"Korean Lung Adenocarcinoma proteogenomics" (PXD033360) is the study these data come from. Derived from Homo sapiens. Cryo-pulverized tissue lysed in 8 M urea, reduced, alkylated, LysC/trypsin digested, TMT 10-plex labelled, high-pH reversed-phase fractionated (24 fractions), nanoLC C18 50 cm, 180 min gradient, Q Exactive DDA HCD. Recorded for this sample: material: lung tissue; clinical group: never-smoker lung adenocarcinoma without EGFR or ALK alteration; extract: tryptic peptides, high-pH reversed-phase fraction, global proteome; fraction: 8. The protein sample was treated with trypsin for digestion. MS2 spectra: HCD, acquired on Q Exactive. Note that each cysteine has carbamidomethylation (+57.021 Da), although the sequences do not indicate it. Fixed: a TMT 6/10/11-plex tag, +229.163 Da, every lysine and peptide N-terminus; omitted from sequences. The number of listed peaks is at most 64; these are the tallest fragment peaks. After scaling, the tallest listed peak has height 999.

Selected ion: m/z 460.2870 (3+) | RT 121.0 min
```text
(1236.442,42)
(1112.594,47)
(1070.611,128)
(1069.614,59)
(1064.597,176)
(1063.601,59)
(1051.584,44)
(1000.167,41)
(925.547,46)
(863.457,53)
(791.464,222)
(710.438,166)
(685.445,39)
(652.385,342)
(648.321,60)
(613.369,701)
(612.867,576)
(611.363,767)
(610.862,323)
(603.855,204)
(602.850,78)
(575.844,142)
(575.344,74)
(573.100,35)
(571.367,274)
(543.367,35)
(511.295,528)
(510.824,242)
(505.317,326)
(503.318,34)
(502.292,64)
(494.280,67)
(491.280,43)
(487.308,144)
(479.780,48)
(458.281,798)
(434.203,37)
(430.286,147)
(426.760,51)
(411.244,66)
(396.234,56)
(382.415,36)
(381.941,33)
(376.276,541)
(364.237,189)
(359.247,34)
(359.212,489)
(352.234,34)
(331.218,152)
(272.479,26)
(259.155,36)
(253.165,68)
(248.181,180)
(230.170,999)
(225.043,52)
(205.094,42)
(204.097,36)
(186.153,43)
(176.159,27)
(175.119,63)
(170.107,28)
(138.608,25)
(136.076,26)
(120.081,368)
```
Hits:
#1 EVIRFEK (confidence 99%)
Mods: only the fixed ones | Elemental formula: C58[13C]8H109N13[15N]2O16 | Precursor mass error: +0.4 ppm | Explained intensity: 52% | Cleavages seen: 6 of 6 | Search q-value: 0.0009 | Source protein: Sorting nexin-1 (SNX1, Q13596) | Residues: 477-483 | Protein's organism: Homo sapiens | Neutral mass: 1377.839 Da
Annotation:
m/z 120.081: imm(F)
m/z 230.170: whole tag
m/z 253.165: y2(2+)
m/z 331.218: a1
m/z 359.212: b1
m/z 359.247: y1-NH3
m/z 364.237: b4(2+)
m/z 376.276: y1
m/z 396.234: y4-NH3(2+)
m/z 430.286: a2
m/z 458.281: b2
m/z 487.308: y2-H2O
m/z 502.292: b6(2+)
m/z 505.317: y2
m/z 510.824: y6(2+)
m/z 543.367: a3
m/z 571.367: b3
m/z 652.385: y3
m/z 710.438: b4-NH3
m/z 791.464: y4-NH3